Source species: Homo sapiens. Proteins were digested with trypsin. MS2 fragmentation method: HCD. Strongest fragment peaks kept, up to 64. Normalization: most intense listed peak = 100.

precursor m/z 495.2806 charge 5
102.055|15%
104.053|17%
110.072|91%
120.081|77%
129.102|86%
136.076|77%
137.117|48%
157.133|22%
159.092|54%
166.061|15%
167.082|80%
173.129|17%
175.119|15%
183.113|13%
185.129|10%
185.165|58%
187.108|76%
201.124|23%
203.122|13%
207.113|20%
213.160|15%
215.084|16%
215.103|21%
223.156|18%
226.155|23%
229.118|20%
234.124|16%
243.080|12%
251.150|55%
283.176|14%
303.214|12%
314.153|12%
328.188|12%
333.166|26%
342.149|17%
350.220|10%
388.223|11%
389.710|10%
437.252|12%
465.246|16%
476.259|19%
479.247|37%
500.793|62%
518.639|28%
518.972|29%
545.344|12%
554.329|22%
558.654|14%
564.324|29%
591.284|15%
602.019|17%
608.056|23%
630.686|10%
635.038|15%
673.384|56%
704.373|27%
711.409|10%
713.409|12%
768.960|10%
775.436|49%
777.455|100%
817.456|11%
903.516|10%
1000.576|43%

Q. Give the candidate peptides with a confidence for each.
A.
- (-17.03)-QMVIDVLHPGKATVPKTEIREK 99%

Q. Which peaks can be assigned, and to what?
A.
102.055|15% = E immonium
104.053|17% = M immonium
110.072|91% = H immonium
120.081|77% = ?
129.102|86% = y1-H2O
136.076|77% = ?
137.117|48% = ?
157.133|22% = ?
159.092|54% = ?
166.061|15% = ?
167.082|80% = ?
173.129|17% = ?
175.119|15% = ?
183.113|13% = ?
185.129|10% = ?
185.165|58% = ?
187.108|76% = ?
201.124|23% = ?
203.122|13% = ?
207.113|20% = ?
213.160|15% = ?
215.084|16% = a2
215.103|21% = ?
223.156|18% = ?
226.155|23% = ?
229.118|20% = ?
234.124|16% = ?
243.080|12% = b2
251.150|55% = ?
283.176|14% = internal PGK
303.214|12% = ?
314.153|12% = a3
328.188|12% = internal VID
333.166|26% = ?
342.149|17% = b3
350.220|10% = internal VLH
388.223|11% = y6 2+
389.710|10% = ?
437.252|12% = ?
465.246|16% = internal DVLH
476.259|19% = ?
479.247|37% = ?
500.793|62% = y8 2+
518.639|28% = y14 3+
518.972|29% = y14 3+ isotope
545.344|12% = y4
554.329|22% = internal PGKATV
558.654|14% = ?
564.324|29% = y15 3+
591.284|15% = ?
602.019|17% = y16 3+
608.056|23% = ?
630.686|10% = ?
635.038|15% = y17 3+
673.384|56% = y18 3+
704.373|27% = ?
711.409|10% = ?
713.409|12% = ?
768.960|10% = ?
775.436|49% = y6
777.455|100% = y14 2+
817.456|11% = ?
903.516|10% = y7
1000.576|43% = y8